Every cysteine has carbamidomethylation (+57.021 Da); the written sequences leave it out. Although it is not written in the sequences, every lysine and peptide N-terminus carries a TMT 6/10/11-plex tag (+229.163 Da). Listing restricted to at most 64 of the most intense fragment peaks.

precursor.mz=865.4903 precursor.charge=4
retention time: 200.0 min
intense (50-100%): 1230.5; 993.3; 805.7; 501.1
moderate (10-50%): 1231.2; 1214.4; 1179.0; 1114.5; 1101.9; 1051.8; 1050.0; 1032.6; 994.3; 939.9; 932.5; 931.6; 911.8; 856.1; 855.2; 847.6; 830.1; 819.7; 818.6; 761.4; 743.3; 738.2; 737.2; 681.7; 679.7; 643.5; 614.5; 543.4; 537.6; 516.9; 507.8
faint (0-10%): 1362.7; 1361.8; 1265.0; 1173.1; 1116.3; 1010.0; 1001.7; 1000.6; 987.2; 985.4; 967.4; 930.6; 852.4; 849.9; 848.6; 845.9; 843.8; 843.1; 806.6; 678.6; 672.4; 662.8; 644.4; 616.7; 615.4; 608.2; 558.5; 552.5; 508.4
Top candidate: AAELFGLTAEEIYLVHDELDKPLGK (prob. 99%)
PTMs: only the fixed ones; Precursor error: +0.1 ppm; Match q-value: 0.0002; Source protein: Probable peptidyl-tRNA hydrolase (Ptrh1, Q8BW00); Taxon: Mus musculus; Precursor neutral mass: 3457.932 Da
Matched peaks:
mz,ion
643.5,y4
1000.6,y5
501.1,y5^2
558.5,y6^2
679.7,y8^2
805.7,y10^2
855.2,y11^2
911.8,y12^2
608.2,y12^3
993.3,y13^2
1050.0,y14^2
1114.5,y15^2
743.3,y15^3
1179.0,y16^2
1214.4,y17^2
614.5,b4
761.4,b5
818.6,b6
931.6,b7
1032.6,b8
516.9,b8^2
1361.8,b11
819.7,b13^2
1051.8,b17^2
1116.3,b18^2
1230.5,b20^2
939.9,b21^3
644.4,y4 iso1
1001.7,y5 iso1

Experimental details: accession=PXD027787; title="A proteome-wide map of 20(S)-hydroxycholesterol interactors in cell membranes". Organism(s): Mus musculus. Experimental condition: strain: NIH3T3; material: cell lysate; extract: biotinylated 20(S)-hydroxycholesterol probe pulldown; method: TMT6plex labelling, real-time search. Proteolytic enzyme: trypsin. Fragmentation = CID. The fragment scans are low resolution (about ±0.5 m/z).